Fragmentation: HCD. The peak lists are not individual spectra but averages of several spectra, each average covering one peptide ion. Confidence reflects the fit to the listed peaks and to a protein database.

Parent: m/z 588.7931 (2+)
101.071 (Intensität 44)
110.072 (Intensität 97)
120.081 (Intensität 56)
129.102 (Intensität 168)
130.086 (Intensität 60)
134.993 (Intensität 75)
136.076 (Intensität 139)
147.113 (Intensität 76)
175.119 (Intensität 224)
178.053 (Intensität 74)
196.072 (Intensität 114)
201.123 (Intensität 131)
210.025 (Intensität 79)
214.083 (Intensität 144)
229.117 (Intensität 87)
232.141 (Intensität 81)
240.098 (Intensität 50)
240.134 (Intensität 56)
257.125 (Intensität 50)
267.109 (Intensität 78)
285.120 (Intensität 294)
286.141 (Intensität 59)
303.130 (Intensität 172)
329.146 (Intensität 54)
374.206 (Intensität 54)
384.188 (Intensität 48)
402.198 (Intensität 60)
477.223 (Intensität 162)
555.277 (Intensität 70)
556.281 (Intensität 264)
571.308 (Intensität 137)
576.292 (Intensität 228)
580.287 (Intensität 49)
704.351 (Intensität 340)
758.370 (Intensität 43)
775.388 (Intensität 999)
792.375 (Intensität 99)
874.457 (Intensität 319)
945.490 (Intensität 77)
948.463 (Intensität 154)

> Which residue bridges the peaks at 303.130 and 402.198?
Here the gap is 99.068, a match for valine (V) with its residue mass of 99.068.

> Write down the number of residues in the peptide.
Length: 12 residues.

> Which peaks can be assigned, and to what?
| m/z | ion |
|---|---|
| 175.119 | y1 |
| 232.141 | y2 |
| 477.223 | y4 |
| 576.292 | y5 |
| 704.351 | y6 |
| 775.388 | y7 |
| 874.457 | y8 |
| 945.490 | y9 |
| 303.130 | b4 |
| 402.198 | b5 |
| 214.083 | b3-H2O |
| 285.120 | b4-H2O |
| 384.188 | b5-H2O |
| 374.206 | a5 |
| 101.071 | immonium Q |

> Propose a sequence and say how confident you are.
GSSAVAQVNMGR
P(correct): 99%